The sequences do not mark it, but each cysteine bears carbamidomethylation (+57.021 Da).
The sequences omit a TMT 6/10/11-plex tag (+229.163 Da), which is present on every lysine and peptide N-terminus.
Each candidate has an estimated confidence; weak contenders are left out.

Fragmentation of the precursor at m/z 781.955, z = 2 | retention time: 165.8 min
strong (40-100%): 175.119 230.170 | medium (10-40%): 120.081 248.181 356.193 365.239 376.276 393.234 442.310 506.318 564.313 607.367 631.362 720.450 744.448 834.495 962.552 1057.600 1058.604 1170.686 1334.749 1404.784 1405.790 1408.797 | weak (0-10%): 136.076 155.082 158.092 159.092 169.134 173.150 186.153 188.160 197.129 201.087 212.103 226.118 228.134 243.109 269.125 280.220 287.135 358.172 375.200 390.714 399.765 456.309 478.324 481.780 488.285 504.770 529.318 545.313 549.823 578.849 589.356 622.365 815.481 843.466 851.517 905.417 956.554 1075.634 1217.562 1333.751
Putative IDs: {"YLTINQLLAER": "confident"}
Modifications: only the fixed ones; Calculated mass: 1561.9031 Da; Share of listed intensity explained: 52%; Bond coverage: 9 of 10; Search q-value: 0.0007; Source protein: Inter-alpha-trypsin inhibitor heavy chain H2 (ITIH2, P19823); Protein's organism: Homo sapiens; Observed mass: 1561.895 Da; Termini: one end was not made by the enzyme
Peak assignments: 175.119: y1, 375.200: y3, 488.285: y4, 843.466: y7, 956.554: y8, 1057.600: y9, 1170.686: y10, 393.234: b1, 506.318: b2, 607.367: b3, 720.450: b4, 834.495: b5, 962.552: b6, 1075.634: b7, 158.092: y1-NH3, 287.135: y2-NH3, 358.172: y3-NH3, 589.356: b3-H2O, 1058.604: b7-NH3, 365.239: a1, 478.324: a2, 356.193: internal-INQ, 136.076: immonium Y, 230.170: cleaved tag

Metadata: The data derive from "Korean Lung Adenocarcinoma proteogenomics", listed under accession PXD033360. Sample organism: Homo sapiens. Experimental condition: material: lung tissue; clinical group: never-smoker lung adenocarcinoma without EGFR or ALK alteration; extract: tryptic peptides, high-pH reversed-phase fraction, global proteome; fraction: 19. Enzymatic digestion was performed using trypsin. Mass spectrometer: Q Exactive. Fragmentation method: HCD.